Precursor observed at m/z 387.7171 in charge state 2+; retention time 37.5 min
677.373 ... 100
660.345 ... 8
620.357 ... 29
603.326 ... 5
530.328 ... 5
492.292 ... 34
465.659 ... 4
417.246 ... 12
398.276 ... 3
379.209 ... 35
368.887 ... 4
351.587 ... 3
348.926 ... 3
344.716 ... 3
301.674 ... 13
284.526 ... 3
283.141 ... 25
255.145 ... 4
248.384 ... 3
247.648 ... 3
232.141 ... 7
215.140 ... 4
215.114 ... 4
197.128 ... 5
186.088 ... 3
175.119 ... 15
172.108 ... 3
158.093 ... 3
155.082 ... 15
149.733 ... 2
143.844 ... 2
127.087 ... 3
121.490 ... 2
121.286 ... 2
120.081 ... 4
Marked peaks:
| m/z | ion |
|---|---|
| 677.37 | y6 |
| 379.21 | y3 |
| 492.29 | y4 |
| 620.36 | y5 |
| 283.14 | b3 |
| 175.12 | y1 |
| 155.08 | b2 |
| 660.35 | y6-NH3 |
| 232.14 | y2 |
| 603.33 | y5-NH3 |
| 120.08 | imm. F |
| 215.11 | y2-NH3 |
| 255.15 | a3 |
| 127.09 | a2 |
| 186.09 | int GQ |
| 158.09 | y1-NH3 |
Sequences that fit:
  PGQLFGR - 0.99
Formula: C35H55N11O9
Calculated mass: 773.4184 Da
Mass error: +1.6 ppm
Share of listed intensity explained: 79%
Taxon: Homo sapiens
Neutral mass: 773.420 Da
Residues whose order the peaks leave open: none

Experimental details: Sample organism: Homo sapiens. Dissociation method: HCD.